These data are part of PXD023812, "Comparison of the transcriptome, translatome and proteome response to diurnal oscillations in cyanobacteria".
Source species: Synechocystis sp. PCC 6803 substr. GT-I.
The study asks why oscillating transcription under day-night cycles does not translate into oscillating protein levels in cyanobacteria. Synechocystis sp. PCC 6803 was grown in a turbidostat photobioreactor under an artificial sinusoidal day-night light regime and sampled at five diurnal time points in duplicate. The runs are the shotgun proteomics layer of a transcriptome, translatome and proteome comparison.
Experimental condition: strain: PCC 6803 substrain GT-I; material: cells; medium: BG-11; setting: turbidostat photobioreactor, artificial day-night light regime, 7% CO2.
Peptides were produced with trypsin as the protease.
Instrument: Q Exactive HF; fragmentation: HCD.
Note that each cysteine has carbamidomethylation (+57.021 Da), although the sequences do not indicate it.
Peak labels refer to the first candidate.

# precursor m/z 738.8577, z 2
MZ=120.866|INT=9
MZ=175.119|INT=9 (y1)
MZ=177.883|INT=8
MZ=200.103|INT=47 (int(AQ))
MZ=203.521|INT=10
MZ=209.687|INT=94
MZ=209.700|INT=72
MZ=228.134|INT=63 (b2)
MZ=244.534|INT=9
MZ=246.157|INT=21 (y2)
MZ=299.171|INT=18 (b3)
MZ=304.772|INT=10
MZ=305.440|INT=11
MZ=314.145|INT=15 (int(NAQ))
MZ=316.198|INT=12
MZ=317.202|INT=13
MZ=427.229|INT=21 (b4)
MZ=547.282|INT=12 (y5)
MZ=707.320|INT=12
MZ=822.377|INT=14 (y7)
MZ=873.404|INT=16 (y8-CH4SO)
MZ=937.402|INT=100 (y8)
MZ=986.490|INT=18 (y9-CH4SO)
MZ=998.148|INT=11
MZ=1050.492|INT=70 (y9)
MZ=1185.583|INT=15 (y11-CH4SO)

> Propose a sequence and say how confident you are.
LNAQIDQM[Oxidation]TAEAR [99%]

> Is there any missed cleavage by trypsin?
No missed sites.

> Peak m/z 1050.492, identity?
m/z 1050.492 is identified as y9, representing the last 9 residues (IDQMTAEAR), charge 1+.